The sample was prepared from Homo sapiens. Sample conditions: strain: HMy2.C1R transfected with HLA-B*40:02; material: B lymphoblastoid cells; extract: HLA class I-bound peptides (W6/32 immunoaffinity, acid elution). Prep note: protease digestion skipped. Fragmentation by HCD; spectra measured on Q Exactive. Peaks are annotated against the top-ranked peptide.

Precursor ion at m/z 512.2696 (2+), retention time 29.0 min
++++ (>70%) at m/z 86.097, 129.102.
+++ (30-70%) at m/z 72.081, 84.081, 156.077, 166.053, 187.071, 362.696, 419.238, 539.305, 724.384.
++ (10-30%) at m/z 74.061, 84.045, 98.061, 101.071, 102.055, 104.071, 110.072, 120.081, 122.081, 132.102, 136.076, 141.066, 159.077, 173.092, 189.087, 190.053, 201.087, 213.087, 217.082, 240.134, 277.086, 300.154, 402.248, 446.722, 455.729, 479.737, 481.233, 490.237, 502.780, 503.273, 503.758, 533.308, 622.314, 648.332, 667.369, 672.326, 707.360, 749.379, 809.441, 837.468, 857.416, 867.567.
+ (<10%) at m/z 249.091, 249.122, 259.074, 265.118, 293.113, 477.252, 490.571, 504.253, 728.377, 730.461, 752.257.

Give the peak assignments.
{"84.045": "imm E-H2O", "86.097": "imm L/I", "101.071": "imm Q", "102.055": "imm E", "110.072": "imm H", "132.102": "y1", "159.077": "a2", "187.071": "b2", "300.154": "b3", "362.696": "y6++", "402.248": "y3", "419.238": "y7++", "446.722": "b8++", "503.758": "parent-NH3++", "539.305": "y4", "667.369": "y5", "707.360": "y6-NH3", "724.384": "y6", "837.468": "y7"}

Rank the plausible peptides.
* GELGQHNRL (almost certain)